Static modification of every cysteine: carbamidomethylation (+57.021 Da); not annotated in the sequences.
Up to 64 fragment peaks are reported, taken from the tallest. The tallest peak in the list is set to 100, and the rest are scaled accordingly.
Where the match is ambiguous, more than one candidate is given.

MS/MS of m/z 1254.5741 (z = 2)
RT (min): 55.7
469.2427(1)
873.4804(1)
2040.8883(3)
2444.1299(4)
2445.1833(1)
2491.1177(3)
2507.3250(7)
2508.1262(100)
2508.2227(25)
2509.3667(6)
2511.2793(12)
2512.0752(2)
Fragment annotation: 469.2427: y4, 873.4804: y7, 2040.8883: y19, 2508.1262: precursor
Putative IDs:
#1 [Gln->pyro-Glu]-QAITAAGSGCMAAM[Oxidation]DAEKYLAELH	35%
#2 [Gln->pyro-Glu]-QAITAAGSGCM[Oxidation]AAMDAEKYLAELH	25%
Too few site-determining ions to place the modification firmly.
Neutral mass: 2507.134 Da

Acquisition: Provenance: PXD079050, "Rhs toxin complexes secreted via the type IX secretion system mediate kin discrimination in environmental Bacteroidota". The origin of the sample is Chryseobacterium nematophagum. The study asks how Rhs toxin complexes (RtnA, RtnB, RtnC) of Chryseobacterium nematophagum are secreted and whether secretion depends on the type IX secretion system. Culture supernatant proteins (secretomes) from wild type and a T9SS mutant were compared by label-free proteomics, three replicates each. Digestion was done with trypsin. Measurements were performed with timsTOF HT as the instrument.